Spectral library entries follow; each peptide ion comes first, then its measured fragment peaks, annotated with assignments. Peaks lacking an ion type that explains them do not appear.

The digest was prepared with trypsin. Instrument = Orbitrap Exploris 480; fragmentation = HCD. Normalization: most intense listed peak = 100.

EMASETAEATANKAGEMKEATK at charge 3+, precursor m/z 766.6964
102.055 25 a1
129.103 23 y1-H2O
131.082 7 int. AS-CO
147.113 5 y1
159.076 5 int. AS
199.072 16 int. SE-H2O
217.082 14 int. SE
233.096 46 a2
243.080 10 b2-H2O
261.091 26 b2
314.117 14 b3-H2O
319.198 5 y3
332.127 7 b3
401.149 11 b4-H2O
530.190 5 b5-H2O
631.239 7 b6-H2O
639.334 7 y12^2+
656.323 6 y19^3+
679.996 9 y20^3+
689.854 16 y13^2+
725.374 25 y14^2+
760.691 19 precursor-H2O^3+
780.891 5 y15-H2O^2+
789.896 35 y15^2+
825.412 53 y16^2+
866.929 7 y17-H2O^2+
867.427 9 y17-NH3^2+
875.938 86 y17^2+
893.443 11 y8
940.458 38 y18^2+
964.478 10 y9
974.967 9 y19-H2O^2+
983.975 75 y19^2+
1010.487 12 y20-H2O^2+
1019.495 100 y20^2+
Posterior probability: 99%

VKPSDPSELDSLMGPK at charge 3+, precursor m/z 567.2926
102.055 21 imm E
129.102 100 y1-H2O
228.170 14 b2
244.165 7 y2
300.119 19 int. PSD
301.187 17 y3
432.227 11 y4
527.284 13 b5
545.314 7 y5
613.246 8 int. PSDPSE
632.345 23 y6
693.359 7 b7-H2O
711.366 7 b7
729.358 5 y7-H2O
747.372 60 y7
840.410 25 b8
860.454 30 y8
989.499 14 y9
1173.586 6 y11
Posterior probability: 99%

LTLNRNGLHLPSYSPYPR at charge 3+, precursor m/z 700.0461
110.071 43 imm H
136.076 10 imm Y
175.119 8 y1
187.144 5 a2
215.139 8 b2
483.738 17 y8^2+
510.292 68 b9^2+
532.288 6 y4
566.834 25 b10^2+
619.322 6 y5
782.386 7 y6
869.418 10 y7
882.517 26 b8
966.470 100 y8
1019.578 10 b9
1079.552 9 y9
1132.665 11 b10
Posterior probability: 99%

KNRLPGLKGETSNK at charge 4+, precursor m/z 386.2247
102.055 7 imm E
129.102 65 y1-H2O
130.087 9 y1-NH3
147.114 10 y1
191.614 7 b3-NH3^2+
226.119 6 b2-NH3
248.155 5 b4-NH3^2+
261.157 4 y2
344.193 4 y10^3+
348.188 8 y3
381.727 4 precursor-H2O^4+
381.968 100 precursor-NH3^4+
382.219 90 b3-NH3
384.233 4 int. NRL
390.247 6 b7^2+
433.912 4 y12^3+
449.236 11 y4
465.928 5 b13^3+
467.252 6 y9^2+
471.933 37 y13^3+
495.304 4 b4-NH3
515.777 11 y10^2+
538.314 3 b10-H2O^2+
635.302 11 y6
Posterior probability: 99%